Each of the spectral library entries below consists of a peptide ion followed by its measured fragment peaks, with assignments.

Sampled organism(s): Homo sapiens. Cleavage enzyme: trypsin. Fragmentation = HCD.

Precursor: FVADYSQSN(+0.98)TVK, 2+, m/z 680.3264
1. m/z 1175.43 intensité 5
2. m/z 1113.51 intensité 62 y10
3. m/z 1090.46 intensité 6
4. m/z 1042.46 intensité 16 y9
5. m/z 981.47 intensité 6
6. m/z 969.31 intensité 18
7. m/z 928.44 intensité 8
8. m/z 927.45 intensité 20 y8
9. m/z 764.37 intensité 25 y7
10. m/z 673.15 intensité 6
11. m/z 549.29 intensité 8 y5
12. m/z 496.41 intensité 5
13. m/z 492.24 intensité 4
14. m/z 463.24 intensité 5
15. m/z 462.25 intensité 6 y4
16. m/z 368.23 intensité 5
17. m/z 347.45 intensité 4
18. m/z 347.23 intensité 17 y3
19. m/z 293.19 intensité 5
20. m/z 247.14 intensité 40 b2
21. m/z 247.11 intensité 5
22. m/z 219.15 intensité 100 a2
23. m/z 199.97 intensité 4
24. m/z 187.07 intensité 4 internal AD
25. m/z 186.46 intensité 4
26. m/z 158.53 intensité 4
27. m/z 147.11 intensité 21 y1
28. m/z 141.07 intensité 4
29. m/z 136.08 intensité 28 imm. Y
30. m/z 129.10 intensité 11 y1-18
31. m/z 125.20 intensité 5
32. m/z 120.08 intensité 86 imm. F
How sure: confident, 99%

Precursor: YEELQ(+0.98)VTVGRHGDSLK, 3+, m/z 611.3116
1. m/z 1069.56 intensité 10 y10
2. m/z 934.39 intensité 8
3. m/z 869.46 intensité 7 y8
4. m/z 834.92 intensité 13 y15^2+
5. m/z 770.41 intensité 32 y14^2+
6. m/z 761.40 intensité 12 y14-18^2+
7. m/z 749.38 intensité 10
8. m/z 732.41 intensité 10
9. m/z 705.89 intensité 16 y13^2+
10. m/z 649.35 intensité 21 y12^2+
11. m/z 595.27 intensité 8
12. m/z 584.83 intensité 12 y11^2+
13. m/z 549.27 intensité 9
14. m/z 535.29 intensité 16 y10^2+
15. m/z 460.24 intensité 9
16. m/z 434.24 intensité 8
17. m/z 422.15 intensité 10 b3
18. m/z 372.18 intensité 4 internal EEL
19. m/z 347.23 intensité 9 y3
20. m/z 293.11 intensité 28 b2
21. m/z 265.12 intensité 42 a2
22. m/z 248.16 intensité 8
23. m/z 243.13 intensité 16 internal EL
24. m/z 219.12 intensité 7
25. m/z 215.14 intensité 18 internal EL-28
26. m/z 209.09 intensité 8
27. m/z 204.13 intensité 18
28. m/z 201.12 intensité 12 internal VT
29. m/z 191.08 intensité 13
30. m/z 187.11 intensité 12
31. m/z 181.10 intensité 11
32. m/z 173.13 intensité 10 internal VT-28
33. m/z 159.09 intensité 12
34. m/z 147.11 intensité 23 y1
35. m/z 136.08 intensité 100 imm. Y
36. m/z 130.09 intensité 16 y1-17
37. m/z 129.10 intensité 29 y1-18
38. m/z 120.08 intensité 10
39. m/z 110.07 intensité 13 imm. H
40. m/z 102.06 intensité 24 imm. E
How sure: confident, 99%

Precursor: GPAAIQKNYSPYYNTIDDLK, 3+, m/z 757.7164
1. m/z 1243.59 intensité 21
2. m/z 1241.60 intensité 41 y10
3. m/z 1144.56 intensité 17 y9
4. m/z 1085.42 intensité 21
5. m/z 1067.42 intensité 14
6. m/z 1060.49 intensité 14
7. m/z 1030.53 intensité 19 b10
8. m/z 982.46 intensité 14
9. m/z 981.48 intensité 33 y8
10. m/z 961.42 intensité 45
11. m/z 866.40 intensité 15
12. m/z 862.35 intensité 44
13. m/z 818.42 intensité 28 y7
14. m/z 753.33 intensité 15
15. m/z 747.32 intensité 24
16. m/z 736.29 intensité 13
17. m/z 704.38 intensité 16 y6
18. m/z 635.79 intensité 16
19. m/z 621.30 intensité 25 y10^2+
20. m/z 382.24 intensité 15
21. m/z 297.16 intensité 16 b4
22. m/z 269.16 intensité 16 a4
23. m/z 261.12 intensité 16 internal PY
24. m/z 260.20 intensité 26 y2
25. m/z 257.12 intensité 13
26. m/z 247.14 intensité 26
27. m/z 233.13 intensité 22 internal PY-28
28. m/z 226.12 intensité 23 b3
29. m/z 219.15 intensité 35
30. m/z 201.12 intensité 14
31. m/z 173.13 intensité 16
32. m/z 155.08 intensité 28 b2
33. m/z 147.11 intensité 32 y1
34. m/z 136.08 intensité 100 imm. Y
35. m/z 130.09 intensité 22 y1-17
36. m/z 129.10 intensité 42 y1-18
37. m/z 127.09 intensité 23 a2
38. m/z 122.08 intensité 16
39. m/z 120.08 intensité 46
40. m/z 101.07 intensité 24 imm. Q
How sure: confident, 99%

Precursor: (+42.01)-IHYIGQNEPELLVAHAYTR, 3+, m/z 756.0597
1. m/z 1336.65 intensité 9 b11
2. m/z 1269.70 intensité 39 y11
3. m/z 1223.56 intensité 19 b10
4. m/z 1043.60 intensité 15 y9
5. m/z 997.47 intensité 41 b8
6. m/z 987.51 intensité 13 y17^2+
7. m/z 930.52 intensité 36 y8
8. m/z 905.98 intensité 14 y16^2+
9. m/z 873.40 intensité 12
10. m/z 868.44 intensité 14 b7
11. m/z 862.35 intensité 7
12. m/z 849.43 intensité 28 y15^2+
13. m/z 817.43 intensité 64 y7
14. m/z 754.39 intensité 16 b6
15. m/z 750.39 intensité 10 parent-17^3+
16. m/z 733.31 intensité 8
17. m/z 718.36 intensité 75 y6
18. m/z 704.69 intensité 26 y18^3+ 13C
19. m/z 704.36 intensité 16 y18^3+
20. m/z 647.33 intensité 49 y5
21. m/z 635.35 intensité 40 y11^2+
22. m/z 569.31 intensité 32 b4
23. m/z 523.20 intensité 8
24. m/z 522.31 intensité 11 y9^2+
25. m/z 510.27 intensité 39 y4
26. m/z 456.22 intensité 61 b3
27. m/z 439.23 intensité 16 y3
28. m/z 419.24 intensité 29
29. m/z 409.22 intensité 15 y7^2+
30. m/z 359.68 intensité 13 y6^2+
31. m/z 340.19 intensité 17 internal PEL
32. m/z 324.17 intensité 19 y5^2+
33. m/z 301.13 intensité 10 internal HY
34. m/z 293.16 intensité 100 b2
35. m/z 244.09 intensité 9 internal NE
36. m/z 227.10 intensité 33 internal EP
37. m/z 175.12 intensité 15 y1
38. m/z 136.08 intensité 13 imm. Y
39. m/z 120.08 intensité 18
40. m/z 110.07 intensité 49 imm. H
How sure: confident, 99%